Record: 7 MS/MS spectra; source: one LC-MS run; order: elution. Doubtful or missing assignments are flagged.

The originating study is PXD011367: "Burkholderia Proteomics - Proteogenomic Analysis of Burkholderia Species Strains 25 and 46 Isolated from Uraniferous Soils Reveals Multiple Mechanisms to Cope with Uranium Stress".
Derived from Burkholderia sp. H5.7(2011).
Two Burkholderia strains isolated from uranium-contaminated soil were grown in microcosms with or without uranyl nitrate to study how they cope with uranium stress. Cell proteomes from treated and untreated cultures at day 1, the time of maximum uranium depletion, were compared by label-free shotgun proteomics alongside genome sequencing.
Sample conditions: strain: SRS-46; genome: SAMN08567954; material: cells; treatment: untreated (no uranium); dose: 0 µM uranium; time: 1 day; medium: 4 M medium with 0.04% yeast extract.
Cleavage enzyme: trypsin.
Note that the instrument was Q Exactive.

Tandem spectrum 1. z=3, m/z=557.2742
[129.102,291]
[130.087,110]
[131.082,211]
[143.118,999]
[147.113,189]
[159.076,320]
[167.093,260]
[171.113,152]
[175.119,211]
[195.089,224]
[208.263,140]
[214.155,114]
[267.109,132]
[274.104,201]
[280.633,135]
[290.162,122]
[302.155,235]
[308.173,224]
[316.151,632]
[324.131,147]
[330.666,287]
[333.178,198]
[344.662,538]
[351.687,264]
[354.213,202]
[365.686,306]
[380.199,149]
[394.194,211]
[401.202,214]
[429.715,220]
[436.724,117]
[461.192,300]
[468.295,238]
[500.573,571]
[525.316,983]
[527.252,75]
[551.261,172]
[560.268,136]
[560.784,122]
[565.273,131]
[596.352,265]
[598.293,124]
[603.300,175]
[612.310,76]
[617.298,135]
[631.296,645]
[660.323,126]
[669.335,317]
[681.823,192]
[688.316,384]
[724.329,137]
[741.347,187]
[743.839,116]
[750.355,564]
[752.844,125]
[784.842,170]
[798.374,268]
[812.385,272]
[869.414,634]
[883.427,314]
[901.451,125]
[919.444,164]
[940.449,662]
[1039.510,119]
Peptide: AVHEGHVAAEAAH[+57.0215]GEK
Confidence: 0.65
Close rivals: AVHEGHVAAEAAHGE[+57.0215]K, probability 0.05
Ion assignments for the leading candidate:
y(1)-H2O+ 129.102
y(1)-NH3+ 130.087
a(2)+ 143.118
y(1)+ 147.113
y(3)++ 167.093
b(2)+ 171.113
int(GH) 195.089
int(HE) 267.109
b(3)-H2O+ 290.162
b(3)+ 308.173
b(6)++ 316.151
int(HEG) 324.131
y(3)+ 333.178
b(7)++ 365.686
b(8)++ 401.202
b(9)++ 436.724
int(HEGH) 461.192
y(14)+++ 500.573
y(4)+ 527.252
prec-H2O+++ 551.261
y(5)+ 598.293
a(6)+ 603.300
y(12)++ 617.298
b(6)+ 631.296
b(13)-H2O++ 660.323
y(6)+ 669.335
y(13)++ 681.823
y(14)-H2O++ 741.347
y(14)++ 750.355
y(7)+ 798.374
y(8)+ 869.414
y(9)+ 940.449
y(10)+ 1039.510

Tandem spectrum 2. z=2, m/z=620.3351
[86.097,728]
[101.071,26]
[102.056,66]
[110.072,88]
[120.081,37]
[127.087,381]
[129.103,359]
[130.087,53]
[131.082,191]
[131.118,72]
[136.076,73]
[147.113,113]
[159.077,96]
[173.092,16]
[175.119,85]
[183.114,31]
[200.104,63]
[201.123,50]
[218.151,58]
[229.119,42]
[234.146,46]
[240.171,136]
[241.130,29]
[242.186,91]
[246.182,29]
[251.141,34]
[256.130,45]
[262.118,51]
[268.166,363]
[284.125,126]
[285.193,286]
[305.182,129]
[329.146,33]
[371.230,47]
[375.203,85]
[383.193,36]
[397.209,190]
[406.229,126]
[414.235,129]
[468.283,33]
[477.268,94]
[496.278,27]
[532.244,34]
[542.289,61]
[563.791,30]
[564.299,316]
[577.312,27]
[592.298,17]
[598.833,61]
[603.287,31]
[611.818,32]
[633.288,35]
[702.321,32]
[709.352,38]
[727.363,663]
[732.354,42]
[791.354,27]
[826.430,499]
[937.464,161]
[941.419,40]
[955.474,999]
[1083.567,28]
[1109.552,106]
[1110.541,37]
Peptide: LK[+43.0058]EVYSATSAK
Confidence: 0.70
Close rivals: [+43.0058]-LKEVYSATSAK, probability 0.15
Ion assignments for the leading candidate:
immonium L/I 86.097
immonium E 102.056
y(1)-H2O+ 129.103
y(1)-NH3+ 130.087
int(SA-CO) 131.082
immonium Y 136.076
y(1)+ 147.113
int(SA) 159.077
int(AT) 173.092
y(2)-NH3+ 201.123
y(2)+ 218.151
int(EV) 229.119
b(2)-NH3+ 268.166
b(2)+ 285.193
y(3)+ 305.182
b(3)-NH3+ 397.209
y(4)+ 406.229
b(3)+ 414.235
y(5)+ 477.268
b(4)-NH3+ 496.278
y(10)++ 563.791
y(6)+ 564.299
prec-NH3++ 611.818
y(7)-H2O+ 709.352
y(7)+ 727.363
y(8)+ 826.430
y(9)-H2O+ 937.464
y(9)+ 955.474
y(10)-NH3+ 1109.552

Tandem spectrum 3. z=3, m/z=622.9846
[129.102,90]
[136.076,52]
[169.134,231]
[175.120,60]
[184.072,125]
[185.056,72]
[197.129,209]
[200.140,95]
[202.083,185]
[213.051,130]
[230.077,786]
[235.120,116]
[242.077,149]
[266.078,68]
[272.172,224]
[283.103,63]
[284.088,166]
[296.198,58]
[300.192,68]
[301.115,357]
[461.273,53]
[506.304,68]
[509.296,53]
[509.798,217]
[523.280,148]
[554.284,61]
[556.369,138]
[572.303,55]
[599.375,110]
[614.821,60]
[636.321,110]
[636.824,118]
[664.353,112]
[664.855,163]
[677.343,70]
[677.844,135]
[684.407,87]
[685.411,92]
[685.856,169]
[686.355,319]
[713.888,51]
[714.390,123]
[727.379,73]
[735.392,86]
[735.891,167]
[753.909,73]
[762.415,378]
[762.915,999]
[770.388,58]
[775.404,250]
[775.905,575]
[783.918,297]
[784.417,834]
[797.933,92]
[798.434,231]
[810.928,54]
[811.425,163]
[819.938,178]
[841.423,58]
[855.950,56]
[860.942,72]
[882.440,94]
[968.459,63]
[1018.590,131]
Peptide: NDAPVVEEVAEDK[+43.0058]RPR
Confidence: 0.85
Close rivals: -
Ion assignments:
y(1)+ 175.120
a(2)+ 202.083
b(2)-NH3+ 213.051
b(2)+ 230.077
y(2)+ 272.172
b(3)-H2O+ 283.103
b(3)-NH3+ 284.088
int(PVV) 296.198
y(4)++ 300.192
b(3)+ 301.115
int(PVVEE) 554.284
y(4)+ 599.375
y(10)++ 636.321
y(10)++ iso1 636.824
y(11)-NH3++ 677.343
y(11)++ 685.856
y(12)++ 735.392
y(13)-NH3++ 775.404
y(13)++ 783.918
y(14)-NH3++ 810.928

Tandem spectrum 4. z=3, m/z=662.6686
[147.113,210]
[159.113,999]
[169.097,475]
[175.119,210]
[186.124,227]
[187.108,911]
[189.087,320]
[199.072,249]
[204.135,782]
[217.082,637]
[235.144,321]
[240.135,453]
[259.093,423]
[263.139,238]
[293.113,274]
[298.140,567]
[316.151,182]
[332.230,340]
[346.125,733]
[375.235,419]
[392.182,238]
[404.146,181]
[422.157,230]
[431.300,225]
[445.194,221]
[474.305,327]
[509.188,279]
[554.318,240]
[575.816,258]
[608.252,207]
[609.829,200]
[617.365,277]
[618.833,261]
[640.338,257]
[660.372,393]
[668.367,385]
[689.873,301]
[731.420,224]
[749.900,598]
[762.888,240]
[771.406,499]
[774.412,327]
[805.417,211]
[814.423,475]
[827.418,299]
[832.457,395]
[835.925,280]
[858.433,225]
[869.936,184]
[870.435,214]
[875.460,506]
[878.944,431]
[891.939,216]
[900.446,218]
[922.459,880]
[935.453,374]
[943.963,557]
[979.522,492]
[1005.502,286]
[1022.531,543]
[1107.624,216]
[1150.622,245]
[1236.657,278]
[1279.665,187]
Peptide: VSEEYVEKFTNGEVK[+43.0058]GK
Confidence: 0.85
Close rivals: -
Ion assignments:
y(1)+ 147.113
a(2)+ 159.113
b(2)-H2O+ 169.097
y(2)-H2O+ 186.124
b(2)+ 187.108
int(SE-CO) 189.087
int(SE-H2O) 199.072
y(2)+ 204.135
int(SE) 217.082
int(YV-CO) 235.144
int(EE) 259.093
int(YV) 263.139
int(EY) 293.113
b(3)-H2O+ 298.140
b(3)+ 316.151
int(SEE) 346.125
y(3)+ 375.235
int(EYV) 392.182
int(EEY-H2O) 404.146
int(EEY) 422.157
b(4)+ 445.194
y(4)+ 474.305
int(SEEY) 509.188
y(10)++ 575.816
b(5)+ 608.252
y(11)++ 640.338
y(6)+ 660.372
y(12)++ 689.873
y(13)-NH3++ 762.888
y(13)++ 771.406
y(7)+ 774.412
y(14)-NH3++ 827.418
y(14)++ 835.925
y(8)-NH3+ 858.433
y(8)+ 875.460
b(15)++ 891.939
y(15)++ 900.446
y(16)-NH3++ 935.453
y(16)++ 943.963
y(9)-NH3+ 1005.502
y(9)+ 1022.531
y(10)+ 1150.622
y(11)+ 1279.665

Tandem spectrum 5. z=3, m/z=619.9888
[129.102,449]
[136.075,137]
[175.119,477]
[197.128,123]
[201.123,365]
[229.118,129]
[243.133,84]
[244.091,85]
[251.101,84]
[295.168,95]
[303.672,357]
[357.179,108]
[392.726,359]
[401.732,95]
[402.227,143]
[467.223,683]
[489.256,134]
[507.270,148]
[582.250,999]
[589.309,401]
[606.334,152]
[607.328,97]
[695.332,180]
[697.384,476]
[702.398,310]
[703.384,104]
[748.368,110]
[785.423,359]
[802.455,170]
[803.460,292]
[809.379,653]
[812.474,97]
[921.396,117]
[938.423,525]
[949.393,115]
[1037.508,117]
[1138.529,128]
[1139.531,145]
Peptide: QLQHVLTVENIDYER with an M+1 precursor
Confidence: 0.99
Close rivals: -
Ion assignments:
immonium Y 136.075
y(1)+ 175.119
int(TV) 201.123
int(VE) 229.118
int(EN) 244.091
b(5)++ 303.672
int(ENI) 357.179
b(7)-H2O++ 401.732
b(7)-NH3++ 402.227
y(3)+ 467.223
b(4)-H2O+ 489.256
b(4)+ 507.270
y(4)+ 582.250
b(5)-NH3+ 589.309
b(5)+ 606.334
y(5)+ 695.332
b(6)-NH3+ 702.398
b(7)-H2O+ 802.455
b(7)-H2O+ iso1 803.460
y(6)+ 809.379
y(7)-NH3+ 921.396
y(7)+ 938.423
y(9)+ 1138.529
y(9)+ iso1 1139.531

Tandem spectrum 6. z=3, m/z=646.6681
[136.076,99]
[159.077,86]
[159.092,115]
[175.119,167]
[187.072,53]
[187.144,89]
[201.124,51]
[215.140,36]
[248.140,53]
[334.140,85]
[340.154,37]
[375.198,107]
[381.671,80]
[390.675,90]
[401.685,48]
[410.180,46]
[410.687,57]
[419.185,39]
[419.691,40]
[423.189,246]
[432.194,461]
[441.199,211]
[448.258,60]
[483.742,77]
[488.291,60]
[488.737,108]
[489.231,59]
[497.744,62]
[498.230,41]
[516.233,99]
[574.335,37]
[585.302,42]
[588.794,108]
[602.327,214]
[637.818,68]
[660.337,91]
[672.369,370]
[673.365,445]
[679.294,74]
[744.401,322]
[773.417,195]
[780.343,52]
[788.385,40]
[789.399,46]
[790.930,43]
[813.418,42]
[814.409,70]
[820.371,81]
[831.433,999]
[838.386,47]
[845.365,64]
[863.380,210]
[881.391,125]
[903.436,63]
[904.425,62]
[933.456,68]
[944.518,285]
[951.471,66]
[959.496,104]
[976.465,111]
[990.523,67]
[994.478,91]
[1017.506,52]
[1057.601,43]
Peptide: [+43.0058]-PHTHYTTLISAANLAER
Confidence: 0.90
Close rivals: -
Ion assignments:
immonium Y 136.076
int(SA) 159.077
y(1)+ 175.119
int(TL-CO) 187.144
int(IS) 201.124
int(TL) 215.140
b(5)++ 340.154
y(3)+ 375.198
b(6)-H2O++ 381.671
b(6)++ 390.675
b(7)-H2O++ 432.194
b(7)++ 441.199
b(8)-H2O++ 488.737
b(8)++ 497.744
b(4)+ 516.233
y(5)-NH3+ 585.302
b(10)-H2O++ 588.794
y(5)+ 602.327
y(6)+ 673.365
b(5)+ 679.294
y(7)+ 744.401
b(6)+ 780.343
y(8)-H2O+ 813.418
y(8)-NH3+ 814.409
y(8)+ 831.433
b(7)-H2O+ 863.380
b(7)+ 881.391
y(9)+ 944.518
b(8)-H2O+ 976.465
b(8)+ 994.478
y(10)+ 1057.601

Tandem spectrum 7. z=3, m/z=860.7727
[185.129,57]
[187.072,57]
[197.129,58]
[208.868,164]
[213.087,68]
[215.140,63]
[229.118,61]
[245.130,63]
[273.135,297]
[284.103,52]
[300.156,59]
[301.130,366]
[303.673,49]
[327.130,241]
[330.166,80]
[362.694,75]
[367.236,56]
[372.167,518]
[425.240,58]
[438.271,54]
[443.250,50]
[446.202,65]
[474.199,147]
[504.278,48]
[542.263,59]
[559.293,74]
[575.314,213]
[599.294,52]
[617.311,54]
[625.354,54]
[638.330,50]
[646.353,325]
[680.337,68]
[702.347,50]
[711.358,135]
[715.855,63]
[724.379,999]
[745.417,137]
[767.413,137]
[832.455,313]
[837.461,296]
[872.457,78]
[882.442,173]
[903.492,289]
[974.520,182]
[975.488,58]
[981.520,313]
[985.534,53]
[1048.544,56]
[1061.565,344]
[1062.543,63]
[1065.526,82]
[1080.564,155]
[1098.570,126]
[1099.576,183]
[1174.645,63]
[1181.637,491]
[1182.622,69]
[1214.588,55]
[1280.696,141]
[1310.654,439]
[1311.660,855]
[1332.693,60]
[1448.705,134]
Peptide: NWAIGLN[+0.9840]GTTLQPDNFLPFFGTR
Confidence: 0.60
Close rivals: NWAIGLNGTTLQPDN[+0.9840]FLPFFGTR, probability 0.10; NWAIGLNGTTLQPDNFLPFFGTR with an M+1 precursor, probability 0.10; NWAIGLNGTTLQ[+0.9840]PDNFLPFFGTR, probability 0.05
Ion assignments for the leading candidate:
a(2)+ 273.135
b(2)-NH3+ 284.103
b(2)+ 301.130
int(PDN) 327.130
y(6)++ 362.694
b(3)+ 372.167
int(PDNF) 474.199
b(6)-NH3+ 638.330
y(6)+ 724.379
y(7)+ 837.461
y(9)-H2O+ 1080.564
y(9)+ 1098.570
y(11)+ 1310.654